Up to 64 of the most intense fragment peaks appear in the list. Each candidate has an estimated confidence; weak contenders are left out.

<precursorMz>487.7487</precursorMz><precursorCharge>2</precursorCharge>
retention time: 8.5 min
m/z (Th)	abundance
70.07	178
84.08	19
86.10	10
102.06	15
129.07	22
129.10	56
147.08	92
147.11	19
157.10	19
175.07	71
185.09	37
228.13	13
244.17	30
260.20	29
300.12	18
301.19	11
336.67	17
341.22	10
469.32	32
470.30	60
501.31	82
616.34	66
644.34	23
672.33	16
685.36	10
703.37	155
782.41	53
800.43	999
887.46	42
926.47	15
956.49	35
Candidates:
1. SSPSDTRPK (99%)
PTMs: none; Formula: C39H67N13O16; Share of listed intensity explained: 86%; Cleavages seen: 7 of 8; Residues whose order the peaks leave open: T6-R7
Ion assignments: 147.11 -> y1, 244.17 -> y2, 501.31 -> y4, 616.34 -> y5, 703.37 -> y6, 800.43 -> y7, 887.46 -> y8, 175.07 -> b2, 129.10 -> y1-H2O, 685.36 -> y6-H2O, 782.41 -> y7-H2O, 147.08 -> a2, 157.10 -> internal SP-CO, 185.09 -> internal SP, 300.12 -> internal PSD, 70.07 -> imm P, 84.08 -> imm K-NH3

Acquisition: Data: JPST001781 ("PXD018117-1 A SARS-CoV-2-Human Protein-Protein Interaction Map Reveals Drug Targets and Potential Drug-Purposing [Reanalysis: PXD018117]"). Affinity-purification mass spectrometry was used to map physical interactions between 26 SARS-CoV-2 proteins, used as baits, and human host proteins in cultured human cells, to find druggable host factors. The digestion used trypsin. Instrument of acquisition: Q Exactive Plus.